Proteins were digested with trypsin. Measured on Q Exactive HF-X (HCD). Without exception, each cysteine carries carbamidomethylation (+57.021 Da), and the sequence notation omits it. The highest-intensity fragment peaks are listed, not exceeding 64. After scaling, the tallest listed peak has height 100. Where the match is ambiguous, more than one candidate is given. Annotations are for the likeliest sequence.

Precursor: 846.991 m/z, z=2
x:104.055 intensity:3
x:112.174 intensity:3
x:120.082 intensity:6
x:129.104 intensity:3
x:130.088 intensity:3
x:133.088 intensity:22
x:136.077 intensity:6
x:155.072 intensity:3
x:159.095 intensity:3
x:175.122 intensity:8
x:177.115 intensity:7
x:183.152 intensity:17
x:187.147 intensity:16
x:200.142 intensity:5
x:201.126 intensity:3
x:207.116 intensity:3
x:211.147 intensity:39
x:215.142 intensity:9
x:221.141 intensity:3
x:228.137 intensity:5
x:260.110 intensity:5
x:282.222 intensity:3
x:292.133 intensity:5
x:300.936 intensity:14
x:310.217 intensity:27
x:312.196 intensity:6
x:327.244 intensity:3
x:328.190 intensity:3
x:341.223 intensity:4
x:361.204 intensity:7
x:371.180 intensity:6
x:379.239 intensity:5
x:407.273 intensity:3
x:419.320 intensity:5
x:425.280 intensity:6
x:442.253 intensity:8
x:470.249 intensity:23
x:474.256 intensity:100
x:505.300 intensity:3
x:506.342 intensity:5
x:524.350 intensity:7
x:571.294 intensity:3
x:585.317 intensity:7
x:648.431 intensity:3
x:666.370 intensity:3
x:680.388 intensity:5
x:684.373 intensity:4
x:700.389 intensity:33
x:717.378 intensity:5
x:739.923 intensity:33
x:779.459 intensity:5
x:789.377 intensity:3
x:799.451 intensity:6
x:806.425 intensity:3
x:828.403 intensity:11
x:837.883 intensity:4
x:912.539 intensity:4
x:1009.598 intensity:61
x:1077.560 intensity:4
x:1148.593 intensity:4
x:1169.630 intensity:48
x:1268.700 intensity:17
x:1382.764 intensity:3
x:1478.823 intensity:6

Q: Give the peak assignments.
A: y1 (175.122); y2 (361.204); y5 (700.389); y6 (799.451); y7 (912.539); y8 (1009.598); y8^2 (505.300); y9 (1169.630); y9^2 (585.317); y10 (1268.700); y12 (1478.823); y12^2 (739.923); b2 (215.142); b3 (312.196); b4 (425.280); b5 (524.350); b6 (684.373); b4-H2O (407.273); b5-H2O (506.342); b6-H2O (666.370); a2 (187.147); LP-CO internal (183.152); LP internal (211.147); VC internal (260.110); PLV internal (310.217); CPL internal (371.180); PLVC internal (470.249); PLVCPL internal (680.388); immonium W (159.095)

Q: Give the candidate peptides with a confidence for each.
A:
1) TLPLVCPLVPLEWR - almost certain, 99%

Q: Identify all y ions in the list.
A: y1, y2, y5, y6, y7, y8, y9, y10 and y12.